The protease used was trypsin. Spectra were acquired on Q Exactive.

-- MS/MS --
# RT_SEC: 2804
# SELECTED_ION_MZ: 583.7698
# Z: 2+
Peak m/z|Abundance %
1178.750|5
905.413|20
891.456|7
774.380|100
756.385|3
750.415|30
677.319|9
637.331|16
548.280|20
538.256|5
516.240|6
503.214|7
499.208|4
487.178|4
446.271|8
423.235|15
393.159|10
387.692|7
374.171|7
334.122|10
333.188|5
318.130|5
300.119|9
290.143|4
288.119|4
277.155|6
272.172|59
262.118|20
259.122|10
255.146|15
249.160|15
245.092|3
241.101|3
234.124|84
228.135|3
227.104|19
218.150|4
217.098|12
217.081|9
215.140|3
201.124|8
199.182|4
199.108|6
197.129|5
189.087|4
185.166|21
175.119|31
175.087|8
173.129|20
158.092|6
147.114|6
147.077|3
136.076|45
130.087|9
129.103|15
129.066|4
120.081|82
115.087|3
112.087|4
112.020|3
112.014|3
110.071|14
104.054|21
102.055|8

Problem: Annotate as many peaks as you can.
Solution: 175.119 -> y1; 272.172 -> y2; 548.280 -> y4; 677.319 -> y5; 774.380 -> y6; 387.692 -> y6²⁺; 905.413 -> y7; 262.118 -> b2; 393.159 -> b3; 158.092 -> y1-NH3; 255.146 -> y2-NH3; 245.092 -> b2-NH3; 234.124 -> a2; 199.108 -> internal-PE-CO; 227.104 -> internal-PE; 374.171 -> internal-PEF; 503.214 -> internal-PEFE; 102.055 -> imm E; 104.054 -> imm M; 112.087 -> imm R-NH3; 120.081 -> imm F

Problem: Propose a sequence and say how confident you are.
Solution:
* NFMPEFEPR: 99%
Probably mixed in: TDTVIVDFTR/2 at m/z 583.81, with 217.081 -> b2; 318.130 -> b3; 423.235 -> y3; 637.331 -> y5; 750.415 -> y6